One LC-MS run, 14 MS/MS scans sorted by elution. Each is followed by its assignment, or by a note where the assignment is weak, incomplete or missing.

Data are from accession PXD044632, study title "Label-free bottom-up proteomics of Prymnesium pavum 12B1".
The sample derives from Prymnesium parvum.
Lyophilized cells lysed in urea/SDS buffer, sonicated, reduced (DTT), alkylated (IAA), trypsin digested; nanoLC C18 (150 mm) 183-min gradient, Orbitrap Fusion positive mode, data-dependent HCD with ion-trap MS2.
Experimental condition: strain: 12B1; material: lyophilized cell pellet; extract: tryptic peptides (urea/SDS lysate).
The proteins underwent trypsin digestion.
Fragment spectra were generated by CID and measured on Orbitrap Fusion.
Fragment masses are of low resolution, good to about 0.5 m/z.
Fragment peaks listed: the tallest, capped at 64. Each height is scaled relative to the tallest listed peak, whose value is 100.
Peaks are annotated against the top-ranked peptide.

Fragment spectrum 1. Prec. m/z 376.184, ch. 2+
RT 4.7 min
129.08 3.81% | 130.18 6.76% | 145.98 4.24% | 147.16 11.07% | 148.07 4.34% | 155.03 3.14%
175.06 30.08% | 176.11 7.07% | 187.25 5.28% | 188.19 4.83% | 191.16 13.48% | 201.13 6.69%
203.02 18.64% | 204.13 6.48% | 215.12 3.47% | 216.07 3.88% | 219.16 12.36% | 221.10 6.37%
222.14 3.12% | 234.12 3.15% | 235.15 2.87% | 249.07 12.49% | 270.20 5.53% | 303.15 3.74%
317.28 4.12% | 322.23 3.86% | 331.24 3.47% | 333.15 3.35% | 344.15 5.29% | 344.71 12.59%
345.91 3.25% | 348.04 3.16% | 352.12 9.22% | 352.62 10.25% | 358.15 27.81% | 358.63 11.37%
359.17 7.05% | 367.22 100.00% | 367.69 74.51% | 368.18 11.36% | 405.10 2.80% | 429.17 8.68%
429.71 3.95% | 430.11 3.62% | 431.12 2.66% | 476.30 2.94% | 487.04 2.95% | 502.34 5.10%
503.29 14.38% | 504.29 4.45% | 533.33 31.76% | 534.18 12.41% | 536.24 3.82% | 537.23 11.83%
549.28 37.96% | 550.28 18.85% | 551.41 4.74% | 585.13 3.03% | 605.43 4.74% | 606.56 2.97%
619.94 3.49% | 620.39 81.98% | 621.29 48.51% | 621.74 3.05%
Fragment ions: no ion series assigned
Match: no reliable match

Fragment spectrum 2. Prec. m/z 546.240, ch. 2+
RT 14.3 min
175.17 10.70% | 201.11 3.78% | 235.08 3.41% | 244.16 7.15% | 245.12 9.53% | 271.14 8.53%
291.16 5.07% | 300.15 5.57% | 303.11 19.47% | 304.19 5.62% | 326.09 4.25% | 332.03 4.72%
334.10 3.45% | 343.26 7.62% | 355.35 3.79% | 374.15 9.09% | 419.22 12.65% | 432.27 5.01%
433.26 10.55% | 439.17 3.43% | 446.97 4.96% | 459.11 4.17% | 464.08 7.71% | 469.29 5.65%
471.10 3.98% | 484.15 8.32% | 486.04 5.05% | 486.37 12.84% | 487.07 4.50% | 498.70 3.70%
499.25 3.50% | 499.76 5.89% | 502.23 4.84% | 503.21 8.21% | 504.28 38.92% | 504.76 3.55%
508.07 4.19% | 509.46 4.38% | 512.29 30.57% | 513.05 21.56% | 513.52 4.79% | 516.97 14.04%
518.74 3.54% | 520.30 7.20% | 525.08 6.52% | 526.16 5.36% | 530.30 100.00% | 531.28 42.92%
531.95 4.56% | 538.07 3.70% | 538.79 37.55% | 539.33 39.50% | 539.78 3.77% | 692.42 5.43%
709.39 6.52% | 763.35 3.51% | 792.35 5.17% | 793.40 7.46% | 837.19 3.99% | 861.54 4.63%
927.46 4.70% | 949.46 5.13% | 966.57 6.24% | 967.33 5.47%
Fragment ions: no ion series assigned
Match: unidentified

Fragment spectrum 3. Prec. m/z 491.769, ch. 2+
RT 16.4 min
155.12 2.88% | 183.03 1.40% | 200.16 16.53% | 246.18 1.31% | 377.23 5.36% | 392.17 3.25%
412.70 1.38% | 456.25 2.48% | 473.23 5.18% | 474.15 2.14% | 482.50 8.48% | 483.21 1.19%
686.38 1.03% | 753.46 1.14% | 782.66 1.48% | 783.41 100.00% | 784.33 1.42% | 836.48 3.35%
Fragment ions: no ion series assigned
Match: unassigned

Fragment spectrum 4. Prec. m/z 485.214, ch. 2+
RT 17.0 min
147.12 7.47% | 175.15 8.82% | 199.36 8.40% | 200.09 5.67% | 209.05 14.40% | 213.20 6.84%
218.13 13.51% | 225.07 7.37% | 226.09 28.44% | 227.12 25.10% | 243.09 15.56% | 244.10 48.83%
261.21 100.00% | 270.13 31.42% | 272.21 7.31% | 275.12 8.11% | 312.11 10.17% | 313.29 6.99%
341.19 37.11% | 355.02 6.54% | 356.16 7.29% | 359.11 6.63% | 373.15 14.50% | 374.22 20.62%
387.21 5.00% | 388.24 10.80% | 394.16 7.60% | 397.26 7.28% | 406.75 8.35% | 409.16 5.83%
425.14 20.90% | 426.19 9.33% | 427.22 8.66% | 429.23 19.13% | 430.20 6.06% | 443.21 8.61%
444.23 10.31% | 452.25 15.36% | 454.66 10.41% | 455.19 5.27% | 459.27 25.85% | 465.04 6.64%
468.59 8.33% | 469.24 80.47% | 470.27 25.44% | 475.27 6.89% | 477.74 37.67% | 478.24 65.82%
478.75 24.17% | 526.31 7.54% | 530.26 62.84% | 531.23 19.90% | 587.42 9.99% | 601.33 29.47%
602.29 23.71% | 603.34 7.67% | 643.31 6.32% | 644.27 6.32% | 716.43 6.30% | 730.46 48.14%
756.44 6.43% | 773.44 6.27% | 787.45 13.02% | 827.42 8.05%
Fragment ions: no ion series assigned
Match: unidentified

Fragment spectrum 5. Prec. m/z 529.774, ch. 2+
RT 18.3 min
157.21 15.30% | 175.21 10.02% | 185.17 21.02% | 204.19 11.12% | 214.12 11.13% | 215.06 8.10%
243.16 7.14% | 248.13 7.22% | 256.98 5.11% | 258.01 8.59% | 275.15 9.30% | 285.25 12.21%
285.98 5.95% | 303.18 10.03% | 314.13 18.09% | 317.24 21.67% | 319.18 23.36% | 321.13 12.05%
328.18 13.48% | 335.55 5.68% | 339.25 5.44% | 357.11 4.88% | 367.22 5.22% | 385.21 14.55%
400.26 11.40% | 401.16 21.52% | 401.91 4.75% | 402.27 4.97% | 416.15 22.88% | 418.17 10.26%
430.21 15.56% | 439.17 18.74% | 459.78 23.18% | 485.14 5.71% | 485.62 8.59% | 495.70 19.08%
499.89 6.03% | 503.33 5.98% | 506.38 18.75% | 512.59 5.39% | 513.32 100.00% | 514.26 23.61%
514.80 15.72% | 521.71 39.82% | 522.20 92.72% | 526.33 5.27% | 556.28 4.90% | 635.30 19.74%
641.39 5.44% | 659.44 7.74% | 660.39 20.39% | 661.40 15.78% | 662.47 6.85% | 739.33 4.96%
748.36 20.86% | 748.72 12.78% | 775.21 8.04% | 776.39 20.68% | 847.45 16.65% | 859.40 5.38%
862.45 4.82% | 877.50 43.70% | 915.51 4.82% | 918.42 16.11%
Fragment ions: no ion series assigned
Match: no peptide assigned

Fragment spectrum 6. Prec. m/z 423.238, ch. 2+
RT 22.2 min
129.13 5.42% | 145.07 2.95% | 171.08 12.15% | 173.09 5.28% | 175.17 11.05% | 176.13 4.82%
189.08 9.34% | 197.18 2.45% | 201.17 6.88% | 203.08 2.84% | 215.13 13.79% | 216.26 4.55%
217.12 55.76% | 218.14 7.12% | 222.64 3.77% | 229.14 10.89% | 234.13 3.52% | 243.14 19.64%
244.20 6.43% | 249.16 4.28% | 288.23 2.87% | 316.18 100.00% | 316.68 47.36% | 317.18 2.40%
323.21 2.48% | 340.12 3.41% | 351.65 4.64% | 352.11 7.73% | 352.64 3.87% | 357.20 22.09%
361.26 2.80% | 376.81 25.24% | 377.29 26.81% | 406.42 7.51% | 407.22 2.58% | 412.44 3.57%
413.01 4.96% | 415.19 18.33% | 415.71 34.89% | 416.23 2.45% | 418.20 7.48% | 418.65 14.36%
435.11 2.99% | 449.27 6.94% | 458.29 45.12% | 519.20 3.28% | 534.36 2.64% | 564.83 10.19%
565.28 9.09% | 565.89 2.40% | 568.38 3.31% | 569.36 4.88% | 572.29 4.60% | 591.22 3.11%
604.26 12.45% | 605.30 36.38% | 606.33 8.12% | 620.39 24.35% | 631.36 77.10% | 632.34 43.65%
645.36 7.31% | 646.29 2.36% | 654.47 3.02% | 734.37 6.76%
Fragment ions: no ion series assigned
Match: unassigned

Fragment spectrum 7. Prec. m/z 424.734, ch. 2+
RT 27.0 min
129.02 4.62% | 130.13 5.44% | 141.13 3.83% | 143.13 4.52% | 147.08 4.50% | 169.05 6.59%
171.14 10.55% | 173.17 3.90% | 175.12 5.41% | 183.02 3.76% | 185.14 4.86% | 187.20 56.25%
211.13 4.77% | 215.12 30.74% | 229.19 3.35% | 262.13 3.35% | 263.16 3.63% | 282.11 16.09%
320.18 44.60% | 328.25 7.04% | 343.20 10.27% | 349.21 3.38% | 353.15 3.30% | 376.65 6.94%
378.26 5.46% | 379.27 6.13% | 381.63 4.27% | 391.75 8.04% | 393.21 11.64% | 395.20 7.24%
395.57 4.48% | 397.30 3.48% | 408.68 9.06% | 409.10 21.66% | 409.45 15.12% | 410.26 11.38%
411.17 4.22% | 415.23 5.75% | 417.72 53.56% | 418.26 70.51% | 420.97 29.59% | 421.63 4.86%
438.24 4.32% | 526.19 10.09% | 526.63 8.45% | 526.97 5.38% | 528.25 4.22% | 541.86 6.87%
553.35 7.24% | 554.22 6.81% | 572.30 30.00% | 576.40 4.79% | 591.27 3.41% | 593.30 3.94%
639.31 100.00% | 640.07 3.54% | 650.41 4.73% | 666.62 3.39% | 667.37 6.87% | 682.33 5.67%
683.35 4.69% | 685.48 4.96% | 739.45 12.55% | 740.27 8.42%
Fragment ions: no ion series assigned
Match: unassigned

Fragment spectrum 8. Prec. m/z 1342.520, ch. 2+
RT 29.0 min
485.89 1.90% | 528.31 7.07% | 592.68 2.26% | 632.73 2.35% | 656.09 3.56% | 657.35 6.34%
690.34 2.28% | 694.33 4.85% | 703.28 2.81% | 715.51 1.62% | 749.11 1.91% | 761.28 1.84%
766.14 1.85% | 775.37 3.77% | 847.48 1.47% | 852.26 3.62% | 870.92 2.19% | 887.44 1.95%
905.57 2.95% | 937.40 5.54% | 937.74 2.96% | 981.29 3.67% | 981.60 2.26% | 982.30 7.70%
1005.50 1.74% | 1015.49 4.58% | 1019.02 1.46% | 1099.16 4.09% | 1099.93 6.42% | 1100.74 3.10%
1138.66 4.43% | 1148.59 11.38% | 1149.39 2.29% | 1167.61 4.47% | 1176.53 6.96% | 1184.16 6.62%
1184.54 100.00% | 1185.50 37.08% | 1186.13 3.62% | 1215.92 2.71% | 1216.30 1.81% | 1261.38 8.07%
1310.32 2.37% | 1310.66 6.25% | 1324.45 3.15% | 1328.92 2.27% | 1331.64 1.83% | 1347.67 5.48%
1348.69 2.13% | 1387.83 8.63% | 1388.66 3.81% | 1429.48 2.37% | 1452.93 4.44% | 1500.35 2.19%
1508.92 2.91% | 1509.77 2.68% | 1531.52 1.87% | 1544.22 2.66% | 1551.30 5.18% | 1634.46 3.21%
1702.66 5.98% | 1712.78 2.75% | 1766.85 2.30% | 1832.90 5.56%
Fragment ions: no ion series assigned
Match: no peptide assigned

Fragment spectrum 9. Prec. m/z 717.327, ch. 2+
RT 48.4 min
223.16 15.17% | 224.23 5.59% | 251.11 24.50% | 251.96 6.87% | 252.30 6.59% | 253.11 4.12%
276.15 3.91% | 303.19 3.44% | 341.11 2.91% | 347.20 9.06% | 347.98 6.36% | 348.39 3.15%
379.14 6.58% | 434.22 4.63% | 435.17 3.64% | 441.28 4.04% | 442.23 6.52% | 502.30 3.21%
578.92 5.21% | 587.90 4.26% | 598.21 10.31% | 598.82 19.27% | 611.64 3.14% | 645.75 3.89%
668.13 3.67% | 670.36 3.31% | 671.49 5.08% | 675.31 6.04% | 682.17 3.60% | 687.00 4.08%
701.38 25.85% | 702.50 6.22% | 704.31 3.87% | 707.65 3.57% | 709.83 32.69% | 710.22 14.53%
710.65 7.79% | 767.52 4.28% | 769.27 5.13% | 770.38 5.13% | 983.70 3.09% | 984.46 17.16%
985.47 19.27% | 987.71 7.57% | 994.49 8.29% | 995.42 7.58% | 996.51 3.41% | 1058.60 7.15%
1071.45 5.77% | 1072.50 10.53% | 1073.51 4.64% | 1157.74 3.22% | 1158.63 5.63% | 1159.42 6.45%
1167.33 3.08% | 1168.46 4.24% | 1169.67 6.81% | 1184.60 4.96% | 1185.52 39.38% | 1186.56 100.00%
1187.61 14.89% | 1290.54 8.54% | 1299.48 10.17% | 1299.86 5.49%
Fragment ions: no ion series assigned
Match: not identified

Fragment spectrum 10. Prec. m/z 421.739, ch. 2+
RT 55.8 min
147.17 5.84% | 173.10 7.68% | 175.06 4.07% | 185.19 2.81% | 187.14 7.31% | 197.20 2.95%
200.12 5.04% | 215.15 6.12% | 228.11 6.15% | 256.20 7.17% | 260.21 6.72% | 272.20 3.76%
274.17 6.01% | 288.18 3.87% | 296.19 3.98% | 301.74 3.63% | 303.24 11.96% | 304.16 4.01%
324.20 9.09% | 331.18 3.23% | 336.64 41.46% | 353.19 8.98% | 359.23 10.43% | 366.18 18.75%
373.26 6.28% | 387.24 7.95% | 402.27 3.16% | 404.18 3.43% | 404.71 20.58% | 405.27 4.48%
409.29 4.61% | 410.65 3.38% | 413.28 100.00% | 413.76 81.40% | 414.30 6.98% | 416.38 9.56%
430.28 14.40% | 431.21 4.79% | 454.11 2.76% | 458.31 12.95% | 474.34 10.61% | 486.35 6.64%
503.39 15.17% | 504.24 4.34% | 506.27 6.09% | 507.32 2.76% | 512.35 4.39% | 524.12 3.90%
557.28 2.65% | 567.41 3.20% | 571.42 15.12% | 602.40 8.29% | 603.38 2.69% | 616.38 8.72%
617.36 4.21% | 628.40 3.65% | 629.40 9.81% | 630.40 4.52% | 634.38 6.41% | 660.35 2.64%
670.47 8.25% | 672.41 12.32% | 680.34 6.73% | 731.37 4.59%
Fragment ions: no ion series assigned
Match: unknown

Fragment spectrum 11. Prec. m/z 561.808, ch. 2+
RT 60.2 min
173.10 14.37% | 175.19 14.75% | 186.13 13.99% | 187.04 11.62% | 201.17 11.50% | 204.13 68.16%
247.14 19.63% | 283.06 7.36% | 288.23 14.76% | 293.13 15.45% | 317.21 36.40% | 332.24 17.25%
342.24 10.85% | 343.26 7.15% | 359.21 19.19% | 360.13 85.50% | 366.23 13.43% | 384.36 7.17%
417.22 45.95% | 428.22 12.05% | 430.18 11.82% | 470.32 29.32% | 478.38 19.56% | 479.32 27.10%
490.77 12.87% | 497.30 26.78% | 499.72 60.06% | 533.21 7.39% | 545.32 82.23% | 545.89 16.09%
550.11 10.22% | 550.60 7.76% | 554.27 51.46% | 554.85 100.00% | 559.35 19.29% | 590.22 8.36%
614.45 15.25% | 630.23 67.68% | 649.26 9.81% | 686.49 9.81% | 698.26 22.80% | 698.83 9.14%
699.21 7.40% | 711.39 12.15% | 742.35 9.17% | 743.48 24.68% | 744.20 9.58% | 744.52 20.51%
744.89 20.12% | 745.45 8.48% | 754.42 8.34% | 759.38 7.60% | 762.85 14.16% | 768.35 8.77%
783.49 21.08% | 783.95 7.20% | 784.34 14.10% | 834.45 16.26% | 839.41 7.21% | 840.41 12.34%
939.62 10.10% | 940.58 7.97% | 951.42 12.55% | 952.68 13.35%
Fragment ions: no ion series assigned
Match: no confident match

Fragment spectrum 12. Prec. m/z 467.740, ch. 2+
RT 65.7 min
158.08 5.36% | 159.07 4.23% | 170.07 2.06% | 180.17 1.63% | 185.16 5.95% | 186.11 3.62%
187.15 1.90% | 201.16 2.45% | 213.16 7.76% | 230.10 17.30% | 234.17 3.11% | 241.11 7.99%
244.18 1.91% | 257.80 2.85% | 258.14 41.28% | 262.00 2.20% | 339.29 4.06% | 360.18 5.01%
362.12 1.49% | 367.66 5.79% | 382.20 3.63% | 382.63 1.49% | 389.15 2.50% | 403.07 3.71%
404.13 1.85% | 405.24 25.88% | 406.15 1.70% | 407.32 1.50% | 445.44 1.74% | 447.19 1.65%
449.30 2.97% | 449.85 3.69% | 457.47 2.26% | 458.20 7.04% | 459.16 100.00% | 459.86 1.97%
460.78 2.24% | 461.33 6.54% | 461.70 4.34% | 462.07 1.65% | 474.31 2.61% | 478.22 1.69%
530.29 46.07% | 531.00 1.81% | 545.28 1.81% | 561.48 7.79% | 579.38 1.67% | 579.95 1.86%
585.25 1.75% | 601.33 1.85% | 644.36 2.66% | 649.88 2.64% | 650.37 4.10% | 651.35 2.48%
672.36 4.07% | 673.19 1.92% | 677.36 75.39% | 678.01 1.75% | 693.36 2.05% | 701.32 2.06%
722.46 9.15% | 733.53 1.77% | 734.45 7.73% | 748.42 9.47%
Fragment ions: 230.10 is a2, 234.17 is y2, 258.14 is b2, 405.24 is b3, 406.15 is b3 13C, 459.16 is p-H2O++, 474.31 is a4, 530.29 is y6, 677.36 is y7, 701.32 is b7, 748.42 is y8
Match: WAFPAGASK (70%); alternatively another sequence or form (30%)

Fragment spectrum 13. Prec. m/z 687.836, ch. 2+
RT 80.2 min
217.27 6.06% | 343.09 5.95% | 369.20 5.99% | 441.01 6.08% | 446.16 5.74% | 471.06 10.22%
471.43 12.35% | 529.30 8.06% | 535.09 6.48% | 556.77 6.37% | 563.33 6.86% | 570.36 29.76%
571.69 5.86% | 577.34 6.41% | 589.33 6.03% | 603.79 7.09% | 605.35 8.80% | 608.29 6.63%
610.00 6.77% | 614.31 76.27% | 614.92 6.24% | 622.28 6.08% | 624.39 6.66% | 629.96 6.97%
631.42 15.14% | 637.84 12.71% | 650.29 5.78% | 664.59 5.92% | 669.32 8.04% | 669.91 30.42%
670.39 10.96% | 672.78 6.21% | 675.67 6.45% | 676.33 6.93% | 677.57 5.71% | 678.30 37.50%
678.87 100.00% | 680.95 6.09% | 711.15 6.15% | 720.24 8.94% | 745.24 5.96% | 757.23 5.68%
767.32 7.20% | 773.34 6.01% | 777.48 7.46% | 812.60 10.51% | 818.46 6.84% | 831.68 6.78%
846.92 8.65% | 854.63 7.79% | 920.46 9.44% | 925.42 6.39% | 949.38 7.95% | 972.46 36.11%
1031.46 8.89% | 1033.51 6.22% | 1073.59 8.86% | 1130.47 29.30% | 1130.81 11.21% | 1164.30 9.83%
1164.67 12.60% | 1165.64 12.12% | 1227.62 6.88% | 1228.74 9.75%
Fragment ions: no ion series assigned
Match: unidentified

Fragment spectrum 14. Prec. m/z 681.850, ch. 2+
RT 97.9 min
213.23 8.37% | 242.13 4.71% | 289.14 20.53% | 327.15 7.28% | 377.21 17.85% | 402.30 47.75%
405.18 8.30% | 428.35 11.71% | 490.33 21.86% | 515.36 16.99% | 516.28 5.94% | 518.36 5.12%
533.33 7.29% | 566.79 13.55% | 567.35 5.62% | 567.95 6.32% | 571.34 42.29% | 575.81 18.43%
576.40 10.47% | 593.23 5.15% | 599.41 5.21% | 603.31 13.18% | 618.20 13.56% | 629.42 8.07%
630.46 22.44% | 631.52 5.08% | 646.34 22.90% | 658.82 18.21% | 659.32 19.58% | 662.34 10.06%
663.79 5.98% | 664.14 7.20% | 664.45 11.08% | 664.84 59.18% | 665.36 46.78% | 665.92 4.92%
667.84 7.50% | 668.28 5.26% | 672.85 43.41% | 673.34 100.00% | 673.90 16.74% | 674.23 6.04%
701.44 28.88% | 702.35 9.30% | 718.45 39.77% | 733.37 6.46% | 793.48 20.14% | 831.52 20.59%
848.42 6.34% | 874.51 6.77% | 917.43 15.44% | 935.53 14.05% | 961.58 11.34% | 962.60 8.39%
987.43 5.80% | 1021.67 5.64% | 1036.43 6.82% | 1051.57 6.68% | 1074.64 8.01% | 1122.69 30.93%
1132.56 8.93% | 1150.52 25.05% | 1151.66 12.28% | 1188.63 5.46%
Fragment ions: 289.14 is b3, 402.30 is b4-H2O, 515.36 is b5-H2O, 516.28 is b5-H2O 13C, 533.33 is b5, 630.46 is y5, 631.52 is y5 13C, 662.34 is b6, 673.34 is p-H2O++, 701.44 is y6, 702.35 is y6 13C, 733.37 is b7, 1074.64 is y9, 1188.63 is b11
Match: C[Carbamidomethyl]AGMIEAVRISR (50%); alternatively another sequence or form (50%)